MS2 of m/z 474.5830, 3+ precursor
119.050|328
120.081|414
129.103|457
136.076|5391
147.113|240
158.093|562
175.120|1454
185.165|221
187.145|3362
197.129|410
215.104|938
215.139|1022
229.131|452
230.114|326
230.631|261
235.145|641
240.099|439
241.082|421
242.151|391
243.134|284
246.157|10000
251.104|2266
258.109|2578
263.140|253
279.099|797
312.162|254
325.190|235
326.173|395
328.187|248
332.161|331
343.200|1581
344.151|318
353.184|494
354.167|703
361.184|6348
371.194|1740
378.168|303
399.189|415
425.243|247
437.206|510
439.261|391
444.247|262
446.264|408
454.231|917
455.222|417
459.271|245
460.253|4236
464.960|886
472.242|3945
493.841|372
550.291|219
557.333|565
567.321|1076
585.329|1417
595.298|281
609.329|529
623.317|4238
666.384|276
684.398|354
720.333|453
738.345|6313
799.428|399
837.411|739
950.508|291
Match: TIQELVDYVN(+0.98)AR, probability 99%
Modified residues: deamidation on N10 | Elemental formula: C62H100N16O22 | Backbone bonds with an ion: 10 of 11 | Protein: Tyrosine-protein phosphatase non-receptor type 9 (PTPN9, P43378) | Protein positions: 287-298 | Taxon: Homo sapiens | Order taken from the database: T1-I2
Labelled peaks: 136.076 [imm(Y)]; 158.093 [y1-NH3+]; 175.120 [y1+]; 187.145 [a2+]; 197.129 [b2-H2O+]; 215.104 [int(VD)]; 215.139 [b2+]; 229.131 [y2-NH3+]; 230.114 [int(QE-CO)]; 230.631 [y4++]; 235.145 [int(YV-CO)]; 240.099 [int(QE-H2O)]; 242.151 [int(IQ)]; 243.134 [int(EL)]; 246.157 [y2+]; 251.104 [int(DY-CO)]; 258.109 [int(QE)]; 263.140 [int(YV)]; 279.099 [int(DY)]; 312.162 [y5++]; 325.190 [b3-H2O+]; 326.173 [b3-NH3+]; 328.187 [int(LVD)]; 343.200 [b3+]; 353.184 [int(IQE-H2O)]; 361.184 [y3+]; 371.194 [int(IQE)]; 378.168 [int(VDY)]; 444.247 [a4+]; 454.231 [b4-H2O+]; 455.222 [b4-NH3+]; 460.253 [y4+]; 472.242 [b4+]; 557.333 [a5+]; 567.321 [b5-H2O+]; 585.329 [b5+]; 595.298 [y10-H2O++]; 623.317 [y5+]; 666.384 [b6-H2O+]; 684.398 [b6+]; 720.333 [y6-H2O+]; 738.345 [y6+]; 799.428 [b7+]; 837.411 [y7+]; 950.508 [y8+]

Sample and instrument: Organism(s): Homo sapiens. The method of fragmentation was HCD.